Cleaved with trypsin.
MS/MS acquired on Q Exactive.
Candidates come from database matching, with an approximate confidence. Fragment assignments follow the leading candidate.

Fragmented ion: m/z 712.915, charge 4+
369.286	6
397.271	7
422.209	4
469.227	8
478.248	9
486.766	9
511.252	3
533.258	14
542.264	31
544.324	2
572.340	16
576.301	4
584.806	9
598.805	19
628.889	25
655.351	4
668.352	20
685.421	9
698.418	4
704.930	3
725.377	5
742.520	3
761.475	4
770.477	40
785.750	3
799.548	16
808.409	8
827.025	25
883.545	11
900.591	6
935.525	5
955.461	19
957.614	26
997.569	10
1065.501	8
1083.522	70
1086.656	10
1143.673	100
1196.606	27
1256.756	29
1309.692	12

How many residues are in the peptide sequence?
Residues: 28.

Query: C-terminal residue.
Lysine, symbol K.

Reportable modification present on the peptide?
No, there is none to report.

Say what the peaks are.
b4	422.209
b9-H2O 2+	469.227
b10-H2O 2+	533.258
b10 2+	542.264
y12 2+	572.340
b11 2+	598.805
y13 2+	628.889
b12 2+	655.351
b6	668.352
y14 2+	685.421
y15-H2O 2+	704.930
b7	725.377
y7	742.520
y16-H2O 2+	761.475
y16 2+	770.477
y8	799.548
b8-H2O	808.409
y17 2+	827.025
y18 2+	883.545
y9	900.591
b9	955.461
y10	957.614
b10-H2O	1065.501
b10	1083.522
y11	1086.656
y12	1143.673
b11	1196.606
y13	1256.756
b12	1309.692

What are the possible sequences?
1) LGHNFVGTEQILLGLIGEGTGIAAKVLK (0.99)

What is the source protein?
Chaperone protein ClpC1, chloroplastic (CLPC1, Q9FI56), residues 116 to 143 (other genes whose proteins hold it: 4).